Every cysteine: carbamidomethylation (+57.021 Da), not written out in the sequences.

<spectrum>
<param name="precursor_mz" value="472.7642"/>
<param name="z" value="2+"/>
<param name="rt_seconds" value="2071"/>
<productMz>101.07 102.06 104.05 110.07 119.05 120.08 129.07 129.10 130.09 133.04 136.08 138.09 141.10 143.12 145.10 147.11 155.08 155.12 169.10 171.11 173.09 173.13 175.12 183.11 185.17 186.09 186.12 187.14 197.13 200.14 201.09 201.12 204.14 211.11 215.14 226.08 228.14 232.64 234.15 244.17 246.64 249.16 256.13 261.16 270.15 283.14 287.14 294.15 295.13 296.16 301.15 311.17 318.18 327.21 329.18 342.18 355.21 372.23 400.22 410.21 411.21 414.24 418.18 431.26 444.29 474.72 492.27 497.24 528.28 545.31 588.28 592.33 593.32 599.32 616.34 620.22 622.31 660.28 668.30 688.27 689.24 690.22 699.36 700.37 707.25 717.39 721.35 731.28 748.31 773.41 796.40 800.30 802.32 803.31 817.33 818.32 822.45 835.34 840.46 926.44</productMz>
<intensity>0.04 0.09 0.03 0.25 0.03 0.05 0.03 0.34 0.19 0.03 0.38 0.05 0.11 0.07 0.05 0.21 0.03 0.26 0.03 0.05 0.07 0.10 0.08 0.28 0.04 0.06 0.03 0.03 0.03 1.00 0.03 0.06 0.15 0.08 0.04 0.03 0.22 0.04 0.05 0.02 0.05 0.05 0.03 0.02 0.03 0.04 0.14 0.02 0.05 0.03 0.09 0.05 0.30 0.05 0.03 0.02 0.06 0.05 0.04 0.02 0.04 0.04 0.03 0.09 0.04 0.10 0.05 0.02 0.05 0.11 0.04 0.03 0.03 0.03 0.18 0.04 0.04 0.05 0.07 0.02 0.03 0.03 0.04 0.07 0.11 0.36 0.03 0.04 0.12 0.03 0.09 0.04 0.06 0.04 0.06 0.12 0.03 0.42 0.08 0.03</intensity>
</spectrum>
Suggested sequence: NLTANINGK
Certainty: 99%
Alternatives: none
Calculated mass: 943.5087 Da | Share of listed intensity explained: 44% | Backbone bonds with an ion: 7 of 8 | Source protein: Malate synthase (MLS1, Q5APD2) | Organism: Candida albicans | Precursor neutral mass: 943.514 Da | Stretches of unproven order: N1-L2
Peak labels:
129.10,y1-H2O
130.09,y1-NH3
147.11,y1
186.12,y2-H2O
200.14,a2
204.14,y2
211.11,b2-NH3
228.14,b2
287.14,internal TAN
301.15,y3-NH3
311.17,b3-H2O
318.18,y3
329.18,b3
342.18,internal NIN
372.23,a4
400.22,b4
414.24,y4-NH3
431.26,y4
497.24,b5-NH3
528.28,y5-NH3
545.31,y5
599.32,y6-NH3
616.34,y6
700.37,y7-NH3
717.39,y7

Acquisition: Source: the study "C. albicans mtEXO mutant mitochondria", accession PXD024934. The biological source of the sample is Candida albicans. Sample conditions: material: isolated mitochondria; extract: FASP trypsin digest. Digestion of the proteins employed trypsin. Recorded with HCD fragmentation (instrument: LTQ Orbitrap Elite).